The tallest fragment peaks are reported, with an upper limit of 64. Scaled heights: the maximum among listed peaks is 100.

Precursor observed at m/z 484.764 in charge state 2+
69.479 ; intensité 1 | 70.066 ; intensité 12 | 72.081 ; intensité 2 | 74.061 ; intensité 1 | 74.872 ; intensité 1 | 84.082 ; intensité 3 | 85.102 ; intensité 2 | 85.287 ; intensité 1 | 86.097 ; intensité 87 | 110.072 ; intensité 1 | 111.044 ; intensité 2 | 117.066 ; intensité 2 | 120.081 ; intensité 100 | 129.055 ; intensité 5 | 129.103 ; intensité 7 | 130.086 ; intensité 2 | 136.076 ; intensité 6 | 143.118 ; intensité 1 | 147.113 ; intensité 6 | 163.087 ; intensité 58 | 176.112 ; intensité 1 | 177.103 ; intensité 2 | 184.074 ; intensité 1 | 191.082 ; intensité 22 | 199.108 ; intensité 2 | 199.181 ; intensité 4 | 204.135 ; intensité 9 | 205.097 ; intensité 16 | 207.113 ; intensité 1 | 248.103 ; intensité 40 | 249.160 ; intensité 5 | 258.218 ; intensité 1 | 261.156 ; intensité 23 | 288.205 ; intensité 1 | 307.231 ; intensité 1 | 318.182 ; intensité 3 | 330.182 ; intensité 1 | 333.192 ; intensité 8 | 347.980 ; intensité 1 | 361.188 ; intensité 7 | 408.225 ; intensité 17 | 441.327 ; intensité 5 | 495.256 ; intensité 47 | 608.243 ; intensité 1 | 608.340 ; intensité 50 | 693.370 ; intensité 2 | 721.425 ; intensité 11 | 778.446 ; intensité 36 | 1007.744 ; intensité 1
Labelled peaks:
147.113  y1
204.135  y2
261.156  y3
408.225  y4
495.256  y5
608.340  y6
721.425  y7
778.446  y8
191.082  b1
248.103  b2
361.188  b3
129.103  y1-H2O
130.086  y1-NH3
163.087  a1
333.192  a3
177.103  int(FG-CO)
205.097  int(FG)
84.082  immonium K-NH3
86.097  immonium L/I
120.081  immonium F
Possible identities: {"(+43.01)-FGLISFGGK": 0.85}
PTMs: carbamylation on the N-terminus | Molecular formula: C46H69N11O12 | Matched intensity: 89% | Bonds covered: 8 of 8 | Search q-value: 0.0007 | Protein match: VWFA domain-containing protein (NEMVEDRAFT_v1g225879, A8DW18) | Residues: 84-92 | Species: Nematostella vectensis

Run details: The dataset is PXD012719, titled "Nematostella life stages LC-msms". Organism: Nematostella vectensis. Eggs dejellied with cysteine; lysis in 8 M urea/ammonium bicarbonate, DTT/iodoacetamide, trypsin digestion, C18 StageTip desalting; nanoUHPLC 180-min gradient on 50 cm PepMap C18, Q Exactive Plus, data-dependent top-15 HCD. Digestion: trypsin. Fragment m/z values are singly charged equivalents where a charge could be assigned, and as recorded otherwise.